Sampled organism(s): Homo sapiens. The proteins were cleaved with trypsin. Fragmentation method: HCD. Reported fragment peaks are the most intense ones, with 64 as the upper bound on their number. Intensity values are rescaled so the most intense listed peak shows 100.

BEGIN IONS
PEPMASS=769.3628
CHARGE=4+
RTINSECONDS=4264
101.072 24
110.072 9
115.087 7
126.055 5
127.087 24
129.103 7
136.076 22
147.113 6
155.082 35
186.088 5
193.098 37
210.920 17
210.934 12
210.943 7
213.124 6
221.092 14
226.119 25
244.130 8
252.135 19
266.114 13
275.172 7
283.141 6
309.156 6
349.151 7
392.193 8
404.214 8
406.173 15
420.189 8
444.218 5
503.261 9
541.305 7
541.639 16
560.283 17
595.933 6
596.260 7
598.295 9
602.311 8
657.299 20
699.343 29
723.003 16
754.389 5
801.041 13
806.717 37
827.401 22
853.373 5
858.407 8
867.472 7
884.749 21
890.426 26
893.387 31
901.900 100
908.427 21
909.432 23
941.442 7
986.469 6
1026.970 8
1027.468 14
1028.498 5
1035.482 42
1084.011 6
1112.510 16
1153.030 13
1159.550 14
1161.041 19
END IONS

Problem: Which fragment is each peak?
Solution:
imm(Q)	101.072
imm(H)	110.072
GP-CO internal	127.087
y1-H2O+	129.103
imm(Y)	136.076
y1+	147.113
GP internal	155.082
QG internal	186.088
a2+	193.098
b2+	221.092
GPP internal	252.135
y3+	275.172
QGP internal	283.141
GPPG internal	309.156
b3+	349.151
y4+	404.214
b4+	406.173
PPGPPG internal	503.261
y6+	598.295
b7+	657.299
y7+	699.343
y23+++	723.003
y26+++	806.717
y9+	827.401
y18++	853.373
y29+++	890.426
y19-NH3++	893.387
y19++	901.900
b10+	908.427
y30+++	909.432
y10+	941.442
y22-NH3++	1026.970
y22-NH3++ isotope	1027.468
y22++	1035.482
y23++	1084.011
y12+	1112.510
b25++	1153.030
b13+	1159.550
y25++	1161.041

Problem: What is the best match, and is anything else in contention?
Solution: GYQGPPGPPGPPGIPGNHGNNGNNGATGHEGAK [99%]

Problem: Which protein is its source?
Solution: Complement C1q tumor necrosis factor-related protein 3 (C1QTNF3, Q9BXJ4), residues 51 to 83.